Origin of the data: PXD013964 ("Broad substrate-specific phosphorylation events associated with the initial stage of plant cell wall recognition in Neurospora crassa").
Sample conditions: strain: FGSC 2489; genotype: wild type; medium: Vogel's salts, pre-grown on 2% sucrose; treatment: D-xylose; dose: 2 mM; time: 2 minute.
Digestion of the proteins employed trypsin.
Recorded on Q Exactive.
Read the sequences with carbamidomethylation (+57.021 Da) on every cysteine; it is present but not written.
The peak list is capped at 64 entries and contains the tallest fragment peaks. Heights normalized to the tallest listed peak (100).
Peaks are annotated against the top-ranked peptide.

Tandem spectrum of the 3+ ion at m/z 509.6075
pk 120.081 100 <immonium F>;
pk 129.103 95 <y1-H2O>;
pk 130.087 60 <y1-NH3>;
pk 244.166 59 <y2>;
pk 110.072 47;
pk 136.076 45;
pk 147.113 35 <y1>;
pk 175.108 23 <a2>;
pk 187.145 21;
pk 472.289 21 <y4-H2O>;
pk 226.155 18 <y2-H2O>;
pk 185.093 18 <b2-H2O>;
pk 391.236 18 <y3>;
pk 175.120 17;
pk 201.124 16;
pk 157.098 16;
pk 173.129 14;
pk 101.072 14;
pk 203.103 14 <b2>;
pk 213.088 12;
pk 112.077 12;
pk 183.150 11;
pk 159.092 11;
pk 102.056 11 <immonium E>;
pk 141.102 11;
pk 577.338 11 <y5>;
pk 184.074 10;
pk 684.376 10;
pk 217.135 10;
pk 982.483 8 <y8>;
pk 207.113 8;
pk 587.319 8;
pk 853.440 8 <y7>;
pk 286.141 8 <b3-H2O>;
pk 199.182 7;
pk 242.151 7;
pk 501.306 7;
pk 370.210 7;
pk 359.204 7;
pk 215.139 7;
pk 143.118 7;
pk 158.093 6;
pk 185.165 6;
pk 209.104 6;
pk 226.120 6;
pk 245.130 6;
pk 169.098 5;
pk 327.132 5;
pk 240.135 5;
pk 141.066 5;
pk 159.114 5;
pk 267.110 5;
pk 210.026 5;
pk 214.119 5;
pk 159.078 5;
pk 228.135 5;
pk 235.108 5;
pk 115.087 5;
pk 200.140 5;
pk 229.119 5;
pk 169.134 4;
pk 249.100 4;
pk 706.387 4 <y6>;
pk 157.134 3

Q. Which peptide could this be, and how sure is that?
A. TTTLKEFESVFPK [confident, 99%]

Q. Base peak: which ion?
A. m/z 120.081 is assigned as immonium F, that is, the immonium ion of phenylalanine.

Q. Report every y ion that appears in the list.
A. y1, y2, y3, y5, y6, y7 and y8.

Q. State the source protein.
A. Farnesyl pyrophosphate synthase (fpp, Q92250), residues 4 to 16.